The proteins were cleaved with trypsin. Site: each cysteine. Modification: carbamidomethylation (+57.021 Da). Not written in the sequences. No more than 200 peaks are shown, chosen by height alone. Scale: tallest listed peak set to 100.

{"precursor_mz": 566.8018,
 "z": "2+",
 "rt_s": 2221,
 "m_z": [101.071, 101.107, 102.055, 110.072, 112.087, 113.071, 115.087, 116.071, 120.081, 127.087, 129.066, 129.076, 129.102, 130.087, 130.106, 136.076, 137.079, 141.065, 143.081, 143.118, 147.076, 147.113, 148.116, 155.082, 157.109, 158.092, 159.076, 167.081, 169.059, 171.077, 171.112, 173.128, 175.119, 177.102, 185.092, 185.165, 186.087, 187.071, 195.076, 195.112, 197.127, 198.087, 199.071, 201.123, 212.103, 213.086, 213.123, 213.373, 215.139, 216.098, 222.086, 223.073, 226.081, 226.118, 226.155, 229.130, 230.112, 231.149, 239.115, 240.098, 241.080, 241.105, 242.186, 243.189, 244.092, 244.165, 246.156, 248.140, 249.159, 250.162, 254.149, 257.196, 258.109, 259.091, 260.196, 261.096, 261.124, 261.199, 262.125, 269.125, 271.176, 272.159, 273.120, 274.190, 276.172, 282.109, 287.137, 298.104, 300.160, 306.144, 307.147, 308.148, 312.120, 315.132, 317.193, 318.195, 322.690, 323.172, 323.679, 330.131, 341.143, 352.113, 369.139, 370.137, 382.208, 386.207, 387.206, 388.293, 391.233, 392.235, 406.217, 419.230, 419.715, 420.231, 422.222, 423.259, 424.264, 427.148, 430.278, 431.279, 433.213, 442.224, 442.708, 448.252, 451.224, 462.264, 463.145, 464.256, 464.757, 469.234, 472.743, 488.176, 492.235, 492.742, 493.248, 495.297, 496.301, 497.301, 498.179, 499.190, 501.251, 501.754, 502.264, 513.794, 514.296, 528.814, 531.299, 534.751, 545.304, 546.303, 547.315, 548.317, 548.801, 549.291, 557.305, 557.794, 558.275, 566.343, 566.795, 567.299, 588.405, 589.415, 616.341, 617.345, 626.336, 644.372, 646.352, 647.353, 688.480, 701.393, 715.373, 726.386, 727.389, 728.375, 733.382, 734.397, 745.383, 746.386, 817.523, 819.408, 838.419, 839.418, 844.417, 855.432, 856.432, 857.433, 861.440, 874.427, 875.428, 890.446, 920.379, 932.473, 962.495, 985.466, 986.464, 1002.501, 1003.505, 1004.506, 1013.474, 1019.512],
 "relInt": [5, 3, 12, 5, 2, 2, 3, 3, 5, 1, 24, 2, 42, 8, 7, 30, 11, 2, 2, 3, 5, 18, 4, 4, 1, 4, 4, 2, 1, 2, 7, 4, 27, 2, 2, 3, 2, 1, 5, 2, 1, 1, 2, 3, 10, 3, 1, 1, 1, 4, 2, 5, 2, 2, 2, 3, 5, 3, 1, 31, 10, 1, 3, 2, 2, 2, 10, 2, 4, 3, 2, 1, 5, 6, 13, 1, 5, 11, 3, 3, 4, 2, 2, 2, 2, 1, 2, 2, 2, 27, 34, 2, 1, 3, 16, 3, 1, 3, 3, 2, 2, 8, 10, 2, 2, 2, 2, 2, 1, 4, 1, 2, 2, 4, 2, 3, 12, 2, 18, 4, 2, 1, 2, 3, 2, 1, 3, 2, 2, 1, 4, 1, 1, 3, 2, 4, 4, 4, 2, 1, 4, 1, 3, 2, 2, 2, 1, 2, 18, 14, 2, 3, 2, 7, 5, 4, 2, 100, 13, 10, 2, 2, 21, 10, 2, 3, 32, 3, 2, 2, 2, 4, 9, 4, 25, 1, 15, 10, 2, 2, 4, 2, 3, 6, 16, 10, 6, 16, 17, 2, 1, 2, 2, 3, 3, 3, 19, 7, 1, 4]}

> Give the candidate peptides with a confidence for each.
  LGTQSPSTSVR 0.99

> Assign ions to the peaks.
[(101.071, "Q immonium"), (112.087, "R-17 immonium"), (143.118, "a2"), (157.109, "y1-18"), (158.092, "y1-17"), (171.112, "b2"), (175.119, "y1"), (244.165, "a3"), (254.149, "b3-18"), (272.159, "b3"), (274.190, "y2"), (323.679, "y6^2+"), (382.208, "b4-18"), (422.222, "y8-18^2+"), (462.264, "y4"), (469.234, "b5-18"), (472.743, "y9-18^2+"), (501.251, "y10-18^2+"), (501.754, "y10-18^2+ 13C"), (549.291, "y5"), (557.794, "precursor-18^2+"), (646.352, "y6"), (647.353, "y6 13C"), (715.373, "y7-18"), (733.382, "y7"), (844.417, "y8-17"), (861.440, "y8"), (962.495, "y9"), (1019.512, "y10")]
Apparently also in the isolation window: EQEEADIAAR/2 at m/z 566.27, with y2 246.156, b2 258.109, y3 317.193, y4 430.278, y5 545.304, y6 616.341, y7 745.383, y8 874.427